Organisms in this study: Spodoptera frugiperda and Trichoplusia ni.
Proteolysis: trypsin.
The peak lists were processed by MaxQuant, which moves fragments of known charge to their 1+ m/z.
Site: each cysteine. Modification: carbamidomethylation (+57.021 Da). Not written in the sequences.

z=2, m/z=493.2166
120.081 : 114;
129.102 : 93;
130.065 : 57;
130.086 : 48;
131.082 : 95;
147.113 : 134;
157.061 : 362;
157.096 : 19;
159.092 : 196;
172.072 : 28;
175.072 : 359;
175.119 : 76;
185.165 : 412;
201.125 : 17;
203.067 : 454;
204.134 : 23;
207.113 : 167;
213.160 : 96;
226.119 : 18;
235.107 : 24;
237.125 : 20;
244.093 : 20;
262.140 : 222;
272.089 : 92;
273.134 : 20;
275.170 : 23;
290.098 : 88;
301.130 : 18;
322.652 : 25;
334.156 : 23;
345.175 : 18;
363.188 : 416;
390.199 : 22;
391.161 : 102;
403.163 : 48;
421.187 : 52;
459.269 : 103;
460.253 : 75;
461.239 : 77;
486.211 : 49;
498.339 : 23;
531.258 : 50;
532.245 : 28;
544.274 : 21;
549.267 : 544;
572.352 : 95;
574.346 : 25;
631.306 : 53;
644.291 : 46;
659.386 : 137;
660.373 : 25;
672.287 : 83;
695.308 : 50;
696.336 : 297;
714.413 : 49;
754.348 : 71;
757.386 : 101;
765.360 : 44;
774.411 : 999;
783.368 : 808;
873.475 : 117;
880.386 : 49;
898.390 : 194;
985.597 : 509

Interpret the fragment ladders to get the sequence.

Precursor: m/z 493.2166; charge: 2+; neutral mass: 984.419 Da.

Stepping through the y ions from the C-terminus, beginning from water plus a proton (19.018):
y1 147.113: +128.095 = K
y2 262.140: +115.027 = D
y3 363.188: +101.048 = T
y4 549.267: +186.079 = W
y5 696.336: +147.069 = F
y6 783.368: +87.032 = S
y7 898.390: +115.022 = D
Beyond the last y ion, up to the whole peptide (MH+): 87.04 = S

Starting from a proton (1.007), the b series reads from the N-terminus:
b2 203.067: +202.060 = maybe A + M, or D + S; order not shown
b3 290.098: +87.031 = S

For the matched peptide, SDSFWTDK, the calculated mass is 984.419 Da.

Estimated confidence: confident, 99%
Identified fragments: 783.368 -> y6; 549.267 -> y4; 203.067 -> b2; 363.188 -> y3; 175.072 -> a2; 696.336 -> y5; 262.140 -> y2; 159.092 -> imm W; 898.390 -> y7; 207.113 -> internal SF-CO; 147.113 -> y1; 120.081 -> imm F; 129.102 -> y1-H2O; 272.089 -> b3-H2O; 290.098 -> b3; 421.187 -> internal SFW; 531.258 -> y4-H2O; 880.386 -> y7-H2O; 130.086 -> y1-NH3; 403.163 -> internal WTD; 765.360 -> y6-H2O; 532.245 -> y4-NH3; 235.107 -> internal SF; 334.156 -> internal FW; 345.175 -> y3-H2O